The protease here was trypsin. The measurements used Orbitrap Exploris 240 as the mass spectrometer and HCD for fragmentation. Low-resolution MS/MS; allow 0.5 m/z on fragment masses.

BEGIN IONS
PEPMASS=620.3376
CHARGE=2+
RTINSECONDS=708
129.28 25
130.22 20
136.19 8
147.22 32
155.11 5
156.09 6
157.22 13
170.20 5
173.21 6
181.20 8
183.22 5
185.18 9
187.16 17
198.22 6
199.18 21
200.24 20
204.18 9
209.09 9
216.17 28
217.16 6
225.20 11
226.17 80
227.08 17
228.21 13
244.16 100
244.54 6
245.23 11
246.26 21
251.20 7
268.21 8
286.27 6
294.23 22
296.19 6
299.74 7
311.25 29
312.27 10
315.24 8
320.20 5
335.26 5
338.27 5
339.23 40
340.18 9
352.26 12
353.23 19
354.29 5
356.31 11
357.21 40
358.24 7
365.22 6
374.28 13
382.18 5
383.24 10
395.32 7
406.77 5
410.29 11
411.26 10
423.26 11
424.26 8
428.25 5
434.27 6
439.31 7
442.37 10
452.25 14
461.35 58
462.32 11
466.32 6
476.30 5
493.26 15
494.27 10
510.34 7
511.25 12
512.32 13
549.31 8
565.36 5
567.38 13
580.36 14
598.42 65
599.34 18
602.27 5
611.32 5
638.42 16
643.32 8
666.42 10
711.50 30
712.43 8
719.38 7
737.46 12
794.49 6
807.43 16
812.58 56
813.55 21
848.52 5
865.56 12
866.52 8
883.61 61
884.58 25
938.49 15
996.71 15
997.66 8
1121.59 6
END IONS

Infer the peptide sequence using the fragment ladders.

Precursor m/z 620.3376 at 2+ works out to 1238.661 Da neutral mass.

The y-ion series, read from the C-terminus, with a start of 19.018 (water plus a proton):
y1 147.22: +128.20 = K/Q
y2 246.26: +99.04 = V
y3 374.28: +128.02 = K/Q
y4 461.35: +87.07 = S
y5 598.42: +137.07 = H
y6 711.50: +113.08 = L/I
y7 812.58: +101.08 = T
y8 883.61: +71.03 = A
y9 996.71: +113.10 = L/I
Remainder from the last y ion to MH+: 242.96 = a gap, perhaps D + K/Q, or E + N, or G + W, or R + S

Take a proton (1.007) as the start and read the b series from the N-terminus:
b2 244.16: +243.15 = a gap, perhaps D + K/Q, or E + N, or G + W, or R + S
b3 357.21: +113.05 = L/I
b4 428.25: +71.04 = A

Together the steps give {243.15}LATLHS(K/Q)V(K/Q), with each open stretch written as its mass. L stands for leucine or isoleucine, which have the same mass.

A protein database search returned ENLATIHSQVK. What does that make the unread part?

EN accounts for the 243.15 gap (calc. 243.086).
The peptide's calculated mass is 1238.662 Da.

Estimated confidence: near certain, 99%
Assignments: 244.16 is b2, 226.17 is b2-H2O, 598.42 is y5, 883.61 is y8, 461.35 is y4, 812.58 is y7, 339.23 is b3-H2O, 357.21 is b3, 147.22 is y1, 711.50 is y6, 216.17 is a2, 129.28 is y1-H2O, 884.58 is y8 isotope, 813.55 is y7 isotope, 246.26 is y2, 599.34 is y5 isotope, 996.71 is y9, 580.36 is y5-H2O, 374.28 is y3, 512.32 is b5-NH3, 865.56 is y8-H2O, 511.25 is b5-H2O, 410.29 is b4-H2O, 462.32 is y4 isotope, 356.31 is y3-H2O or y6++, 442.37 is y8++, 997.66 is y9 isotope, 712.43 is y6 isotope, 358.24 is b3 isotope, 299.74 is y5++, 794.49 is y7-H2O, 428.25 is b4, 848.52 is b8-H2O, 406.77 is y7++